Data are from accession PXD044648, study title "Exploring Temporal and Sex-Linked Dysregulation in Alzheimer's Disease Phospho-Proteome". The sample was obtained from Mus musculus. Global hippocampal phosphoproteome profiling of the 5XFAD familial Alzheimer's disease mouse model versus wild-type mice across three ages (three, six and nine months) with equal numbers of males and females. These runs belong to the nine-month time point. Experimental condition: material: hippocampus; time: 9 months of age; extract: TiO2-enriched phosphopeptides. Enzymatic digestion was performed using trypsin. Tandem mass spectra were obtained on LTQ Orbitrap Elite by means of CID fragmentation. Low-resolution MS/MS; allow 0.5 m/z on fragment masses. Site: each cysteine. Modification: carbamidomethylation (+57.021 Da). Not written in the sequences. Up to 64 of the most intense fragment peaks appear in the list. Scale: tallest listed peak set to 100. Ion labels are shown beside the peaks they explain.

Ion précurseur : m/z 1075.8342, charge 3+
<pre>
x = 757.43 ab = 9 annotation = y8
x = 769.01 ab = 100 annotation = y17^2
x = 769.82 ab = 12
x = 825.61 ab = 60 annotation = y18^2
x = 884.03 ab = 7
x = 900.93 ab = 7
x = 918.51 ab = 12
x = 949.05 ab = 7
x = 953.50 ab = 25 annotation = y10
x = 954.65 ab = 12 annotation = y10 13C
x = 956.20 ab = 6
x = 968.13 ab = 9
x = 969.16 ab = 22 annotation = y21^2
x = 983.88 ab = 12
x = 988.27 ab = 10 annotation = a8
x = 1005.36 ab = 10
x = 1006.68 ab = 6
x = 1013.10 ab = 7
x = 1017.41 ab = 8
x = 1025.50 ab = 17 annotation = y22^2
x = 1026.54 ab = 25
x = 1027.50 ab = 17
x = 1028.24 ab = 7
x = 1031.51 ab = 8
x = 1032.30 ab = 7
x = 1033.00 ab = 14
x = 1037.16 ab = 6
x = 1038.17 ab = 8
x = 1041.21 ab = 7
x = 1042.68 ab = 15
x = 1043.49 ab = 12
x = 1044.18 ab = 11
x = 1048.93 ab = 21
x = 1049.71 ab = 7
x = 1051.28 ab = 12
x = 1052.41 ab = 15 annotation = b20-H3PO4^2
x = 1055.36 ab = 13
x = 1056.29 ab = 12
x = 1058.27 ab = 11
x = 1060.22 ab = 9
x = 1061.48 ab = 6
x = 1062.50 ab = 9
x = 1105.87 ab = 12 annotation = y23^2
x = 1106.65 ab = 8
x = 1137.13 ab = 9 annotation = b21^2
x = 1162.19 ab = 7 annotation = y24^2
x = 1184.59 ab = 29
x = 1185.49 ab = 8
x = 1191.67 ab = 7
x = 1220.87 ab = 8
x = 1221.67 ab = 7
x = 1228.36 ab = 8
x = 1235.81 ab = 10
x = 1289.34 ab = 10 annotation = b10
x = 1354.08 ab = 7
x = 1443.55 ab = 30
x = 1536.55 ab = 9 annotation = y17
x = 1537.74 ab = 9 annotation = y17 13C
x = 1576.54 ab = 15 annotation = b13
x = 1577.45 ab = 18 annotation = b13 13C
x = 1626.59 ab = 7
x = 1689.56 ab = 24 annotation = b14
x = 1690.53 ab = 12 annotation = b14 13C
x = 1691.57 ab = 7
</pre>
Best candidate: NYS[+79.9663]PTEMICISSLLPEGGDGAPVTANGGLPK (more likely than not, 80%); alternatively NYSPT[+79.9663]EMICISSLLPEGGDGAPVTANGGLPK (less likely, 10%)
Too few site-determining ions to place the modification firmly.
From protein: P-selectin glycoprotein ligand 1 (Selplg, Q62170)